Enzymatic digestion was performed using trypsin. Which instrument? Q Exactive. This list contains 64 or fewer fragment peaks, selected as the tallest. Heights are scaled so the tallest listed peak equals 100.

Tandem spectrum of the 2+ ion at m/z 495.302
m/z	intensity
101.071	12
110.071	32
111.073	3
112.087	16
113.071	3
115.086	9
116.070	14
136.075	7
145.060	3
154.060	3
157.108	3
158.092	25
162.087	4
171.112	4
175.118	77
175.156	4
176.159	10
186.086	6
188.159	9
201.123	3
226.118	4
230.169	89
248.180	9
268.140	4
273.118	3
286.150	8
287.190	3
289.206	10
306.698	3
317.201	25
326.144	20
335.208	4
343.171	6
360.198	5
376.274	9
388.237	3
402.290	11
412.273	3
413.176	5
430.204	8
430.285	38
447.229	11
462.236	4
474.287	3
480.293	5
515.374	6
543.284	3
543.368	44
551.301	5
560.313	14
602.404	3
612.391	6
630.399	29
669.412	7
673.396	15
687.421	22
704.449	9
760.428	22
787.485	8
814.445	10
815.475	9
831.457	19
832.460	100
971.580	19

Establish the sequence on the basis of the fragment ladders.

Since the precursor at m/z 495.302 has charge 2+, its neutral mass is 988.589 Da.

We read the y series from the C-terminus, starting from water plus a proton (19.018):
y1 175.118: +156.100 = R
y3 360.198: +185.080 = perhaps A + N, or G + Q (order unknown)
y4 447.229: +87.031 = S
y5 560.313: +113.084 = L/I
y6 673.396: +113.083 = L/I
From the end of the y ladder to the whole peptide (MH+): 316.20 = S with the terminal +229.16

b ladder as read from the N-terminus, with a proton (1.007) as the base:
b1 317.201: +316.194 = S with the terminal +229.16
b2 430.285: +113.084 = L/I
b3 543.368: +113.083 = L/I
b4 630.399: +87.031 = S
b5 687.421: +57.022 = G
b6 815.475: +128.054 = Q
From the last b ion up to MH+ less water: 156.11 = R

The spectrum is assigned to [TMT6plex]-SILSGQR, calculated mass 988.587 Da. These steps cannot tell L from I.

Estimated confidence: 99%
Labelled peaks: 101.071 -> imm. Q, 112.087 -> imm. R-NH3, 145.060 -> int SG, 157.108 -> y1-H2O, 158.092 -> y1-NH3, 175.118 -> y1, 186.086 -> int GQ, 201.123 -> int LS, 230.169 -> tag ion, 273.118 -> int SGQ, 286.150 -> y2-NH3, 289.206 -> a1, 317.201 -> b1, 343.171 -> y3-NH3, 360.198 -> y3, 402.290 -> a2, 412.273 -> b2-H2O, 430.204 -> y4-NH3, 430.285 -> b2, 447.229 -> y4, 515.374 -> a3, 543.284 -> y5-NH3, 543.368 -> b3, 560.313 -> y5, 602.404 -> a4, 612.391 -> b4-H2O, 630.399 -> b4, 669.412 -> b5-H2O, 673.396 -> y6, 687.421 -> b5, 787.485 -> a6, 815.475 -> b6